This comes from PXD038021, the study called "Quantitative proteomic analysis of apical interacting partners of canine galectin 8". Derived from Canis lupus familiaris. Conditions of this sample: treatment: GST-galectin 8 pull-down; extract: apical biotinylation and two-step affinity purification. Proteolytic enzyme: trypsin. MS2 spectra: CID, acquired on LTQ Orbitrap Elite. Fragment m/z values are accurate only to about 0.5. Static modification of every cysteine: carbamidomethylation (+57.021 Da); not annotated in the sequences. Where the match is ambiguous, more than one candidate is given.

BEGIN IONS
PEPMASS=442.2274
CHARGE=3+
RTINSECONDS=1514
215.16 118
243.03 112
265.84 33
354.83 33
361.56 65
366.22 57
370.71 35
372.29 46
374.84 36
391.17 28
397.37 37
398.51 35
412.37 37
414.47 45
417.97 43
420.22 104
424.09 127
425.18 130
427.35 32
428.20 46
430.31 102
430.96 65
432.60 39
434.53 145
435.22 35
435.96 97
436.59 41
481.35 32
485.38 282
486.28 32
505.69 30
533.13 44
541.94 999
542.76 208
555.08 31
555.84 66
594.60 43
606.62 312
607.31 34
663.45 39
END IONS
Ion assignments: 434.53 -> y(3), 541.94 -> y(9)++, 606.62 -> y(10)++, 485.38 -> b(4), 486.28 -> b(4) 13C
Leading candidate: LKQDGDSFRMK
P(correct): 0.75